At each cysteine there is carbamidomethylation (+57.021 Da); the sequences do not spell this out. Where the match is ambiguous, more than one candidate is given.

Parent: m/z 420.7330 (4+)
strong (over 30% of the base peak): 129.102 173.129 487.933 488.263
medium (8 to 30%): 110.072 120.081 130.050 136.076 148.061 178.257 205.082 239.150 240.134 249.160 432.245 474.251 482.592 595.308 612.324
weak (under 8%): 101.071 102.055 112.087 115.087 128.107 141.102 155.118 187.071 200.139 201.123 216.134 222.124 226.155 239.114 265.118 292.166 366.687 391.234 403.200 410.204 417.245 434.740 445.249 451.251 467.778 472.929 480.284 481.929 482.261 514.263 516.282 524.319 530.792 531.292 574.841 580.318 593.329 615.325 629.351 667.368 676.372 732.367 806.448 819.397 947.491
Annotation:
101.071 Q immonium
102.055 E immonium
110.072 H immonium
130.050 y1-H2O
136.076 Y immonium
148.061 y1
173.129 a2
187.071 y2-H2O
201.123 b2
205.082 y2
216.134 int KS
292.166 int KY
366.687 y6 2+
391.234 int YKV
410.204 y7 2+
432.245 y4
451.251 y11 3+
474.251 y8 2+
530.792 y9 2+
531.292 y9 2+ M+1
595.308 y5
612.324 y10 2+
667.368 y11-H2O 2+
676.372 y11 2+
732.367 y6
819.397 y7
947.491 y8
Proposed peptides: {"SIQKYIKSHYKVGE": 0.99}
Molecular formula: C77H122N20O22
Theoretical neutral mass: 1678.9043 Da
Error: -0.8 ppm
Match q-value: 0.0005
From protein: Histone H1.0 (H1-0, P07305)
Protein positions: 49-62
Taxon: Homo sapiens
Measured neutral mass: 1678.903 Da
Termini: one end was not made by the enzyme
Order not fixed by the main ion series: S1-I2, K11-V12

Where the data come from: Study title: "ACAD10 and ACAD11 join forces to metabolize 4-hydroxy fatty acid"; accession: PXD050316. Sample from Homo sapiens. The sample: material: cell lysate affinity pull-down; extract: anti-HA pull-down. Protease: Glu-C. Acquired on Orbitrap Fusion Lumos with HCD.